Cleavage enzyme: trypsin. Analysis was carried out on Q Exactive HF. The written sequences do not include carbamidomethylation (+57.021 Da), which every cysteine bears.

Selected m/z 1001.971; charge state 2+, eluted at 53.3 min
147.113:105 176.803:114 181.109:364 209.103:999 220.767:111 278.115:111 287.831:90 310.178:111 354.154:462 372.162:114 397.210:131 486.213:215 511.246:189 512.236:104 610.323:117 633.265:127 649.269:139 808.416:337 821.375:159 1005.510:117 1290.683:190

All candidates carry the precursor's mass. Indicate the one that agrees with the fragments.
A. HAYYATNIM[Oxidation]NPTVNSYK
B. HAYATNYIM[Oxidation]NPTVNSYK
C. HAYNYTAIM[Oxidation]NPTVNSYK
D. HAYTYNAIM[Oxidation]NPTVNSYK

C, peptide HAYNYTAIM[Oxidation]NPTVNSYK. For the b and y ions, the match counts are 8 for A, 8 for B, 10 for C and 8 for D.

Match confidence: 0.99
Peaks accounted for: 147.11: y1, 310.18: y2, 397.21: y3, 511.25: y4, 610.32: y5, 808.42: y7, 209.10: b2, 372.16: b3, 486.21: b4, 649.27: b5, 354.15: b3-H2O, 181.11: a2, 278.12: int(YN)